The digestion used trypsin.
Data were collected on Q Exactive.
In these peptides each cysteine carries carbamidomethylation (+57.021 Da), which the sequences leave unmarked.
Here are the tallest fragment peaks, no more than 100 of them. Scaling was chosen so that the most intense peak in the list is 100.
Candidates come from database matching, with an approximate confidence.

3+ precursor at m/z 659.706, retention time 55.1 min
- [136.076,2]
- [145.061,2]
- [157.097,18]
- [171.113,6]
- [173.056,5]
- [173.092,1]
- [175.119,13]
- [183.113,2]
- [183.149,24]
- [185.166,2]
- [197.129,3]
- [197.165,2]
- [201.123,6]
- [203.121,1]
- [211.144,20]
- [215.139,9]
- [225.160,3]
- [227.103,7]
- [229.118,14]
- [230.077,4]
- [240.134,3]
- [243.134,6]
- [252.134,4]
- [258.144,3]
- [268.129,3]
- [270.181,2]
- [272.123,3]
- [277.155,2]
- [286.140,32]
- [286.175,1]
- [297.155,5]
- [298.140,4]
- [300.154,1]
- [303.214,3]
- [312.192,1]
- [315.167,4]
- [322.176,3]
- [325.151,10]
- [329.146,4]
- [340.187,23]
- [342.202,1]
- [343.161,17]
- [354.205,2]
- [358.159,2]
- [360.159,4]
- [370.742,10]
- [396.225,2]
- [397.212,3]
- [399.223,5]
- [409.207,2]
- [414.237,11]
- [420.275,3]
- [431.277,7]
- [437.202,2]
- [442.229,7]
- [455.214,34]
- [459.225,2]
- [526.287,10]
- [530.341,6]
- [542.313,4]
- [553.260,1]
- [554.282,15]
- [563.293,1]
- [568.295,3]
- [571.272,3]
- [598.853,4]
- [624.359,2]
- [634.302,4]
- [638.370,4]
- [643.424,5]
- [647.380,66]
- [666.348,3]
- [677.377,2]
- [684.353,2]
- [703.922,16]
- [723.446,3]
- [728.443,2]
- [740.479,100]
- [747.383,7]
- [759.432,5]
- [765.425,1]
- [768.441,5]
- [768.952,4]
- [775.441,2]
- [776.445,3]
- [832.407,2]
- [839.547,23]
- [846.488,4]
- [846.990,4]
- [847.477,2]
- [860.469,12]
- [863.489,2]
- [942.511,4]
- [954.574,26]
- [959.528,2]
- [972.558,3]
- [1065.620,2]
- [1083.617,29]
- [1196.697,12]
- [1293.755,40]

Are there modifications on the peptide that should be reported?
The answer is no.

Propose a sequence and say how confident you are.
GDLGVELPLEDVPLVQKR
Probability: 99%
Competing matches: none found

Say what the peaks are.
740.479 -> y6 | 647.380 -> y11^2+ | 1293.755 -> y11 | 455.214 -> int PLED | 286.140 -> b3 | 1083.617 -> y9 | 954.574 -> y8 | 183.149 -> int LP-CO | 839.547 -> y7 | 340.187 -> int ELP | 211.144 -> int LP | 157.097 -> int GV | 343.161 -> b4 | 703.922 -> y12^2+ | 554.282 -> int PLEDV | 229.118 -> int DL | 175.119 -> y1 | 1196.697 -> y10 | 414.237 -> a5 | 370.742 -> y6^2+ | 325.151 -> b4-H2O | 215.139 -> int EL-CO | 442.229 -> b5 | 431.277 -> y3 | 530.341 -> y4 | 171.113 -> int LG | 243.134 -> int EL | 201.123 -> int DL-CO | 399.223 -> int LGVE | 643.424 -> y5 | 759.432 -> y13-H2O^2+ | 173.056 -> b2 | 768.441 -> y13^2+ | 315.167 -> a4 | 598.853 -> y10^2+ | 846.990 -> y15^2+ 13C | 542.313 -> y9^2+ | 846.488 -> y15^2+ | 638.370 -> y11-H2O^2+ | 666.348 -> b7-H2O | 723.446 -> y6-NH3 | 322.176 -> int ELP-H2O | 268.129 -> b3-H2O | 197.129 -> int VP | 303.214 -> y2 | 258.144 -> a3 | 420.275 -> y7^2+ | 571.272 -> b6 | 358.159 -> int LED | 270.181 -> int LGV | 684.353 -> b7 | 145.061 -> a2 | 342.202 -> int VEL | 553.260 -> b6-H2O

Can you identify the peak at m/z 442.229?
The identity of the m/z 442.229 peak is b5: the first 5 residues (GDLGV), charge 1+.

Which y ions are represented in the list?
y1, y2, y3, y4, y5, y6, y7, y8, y9, y10, y11, y12, y13 and y15.